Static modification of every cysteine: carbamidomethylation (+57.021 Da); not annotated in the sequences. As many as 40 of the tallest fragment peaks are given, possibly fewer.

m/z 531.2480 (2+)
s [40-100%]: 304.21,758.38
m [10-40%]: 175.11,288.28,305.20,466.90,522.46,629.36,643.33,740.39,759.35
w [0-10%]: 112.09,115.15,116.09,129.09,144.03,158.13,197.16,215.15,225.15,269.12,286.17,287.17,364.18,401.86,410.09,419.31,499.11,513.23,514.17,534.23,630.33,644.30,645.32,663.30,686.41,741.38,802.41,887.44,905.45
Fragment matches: 175.11 y1, 304.21 y2, 419.31 y3, 534.23 y4, 663.30 y5, 466.90 y7^2+, 643.33 b5, 758.38 b6, 887.44 b7, 158.13 y1-NH3, 286.17 y2-H2O, 645.32 y5-H2O, 802.41 y6-NH3, 225.15 b2-H2O, 740.39 b6-H2O, 215.15 a2, 522.46 prec-H2O^2+, 644.30 b5 isotope, 759.35 b6 isotope
Putative IDs:
1) ELREDDER (99%)
Mods: none | Elemental formula: C41H68N14O19 | Mass error: +2.8 ppm | Bonds covered: 6 of 7 | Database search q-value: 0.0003 | Source protein: Kinteoplast poly(A) polymerase complex 1 subunit (Tb11.01.7510, Q381K1) | Protein positions: 664-671 | Precursor neutral mass: 1060.481 Da | Stretches of unproven order: L2-R3

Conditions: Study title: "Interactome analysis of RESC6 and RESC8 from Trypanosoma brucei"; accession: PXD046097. Species sampled: Trypanosoma brucei. Protease used: trypsin. Peptides were fragmented with HCD and the spectra were recorded on Orbitrap Fusion Lumos. MS2 resolution: low (0.5 m/z tolerance).